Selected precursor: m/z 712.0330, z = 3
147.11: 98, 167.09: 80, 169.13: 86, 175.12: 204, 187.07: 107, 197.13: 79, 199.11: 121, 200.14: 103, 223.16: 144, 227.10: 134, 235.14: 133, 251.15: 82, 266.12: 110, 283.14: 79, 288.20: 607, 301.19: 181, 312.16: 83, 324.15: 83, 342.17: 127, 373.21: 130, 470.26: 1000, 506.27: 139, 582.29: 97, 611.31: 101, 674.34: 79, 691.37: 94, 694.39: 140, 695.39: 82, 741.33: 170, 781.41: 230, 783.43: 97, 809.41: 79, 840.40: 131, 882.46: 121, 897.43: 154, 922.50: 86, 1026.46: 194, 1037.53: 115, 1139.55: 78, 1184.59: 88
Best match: GHAAFAEGVGEILTPVDPPEK
Certainty: 99%
Modifications: none
Matched intensity: 51%
Backbone bonds with an ion: 11 of 20
Protein: 4-diphosphocytidyl-2-C-methyl-D-erythritol kinase (ispE, P62616)
Taxon: Escherichia coli
Measured neutral mass: 2133.077 Da
Residues whose order the peaks leave open: G1-A3, A4-G8, P15-D17, P19-E20
Matched peaks:
147.11  y1
167.09  a2
169.13  internal-PV-CO
187.07  internal-EG
197.13  internal-PV
199.11  internal-TP
227.10  internal-PE
266.12  b3
312.16  internal-PVD
373.21  y3
470.26  y4
741.33  b8
781.41  y7
840.40  b9
882.46  y8
897.43  b10
1026.46  b11
1139.55  b12

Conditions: The sample was prepared from Escherichia coli. The protein sample was treated with trypsin for digestion. Fragmentation by HCD; spectra measured on Q Exactive.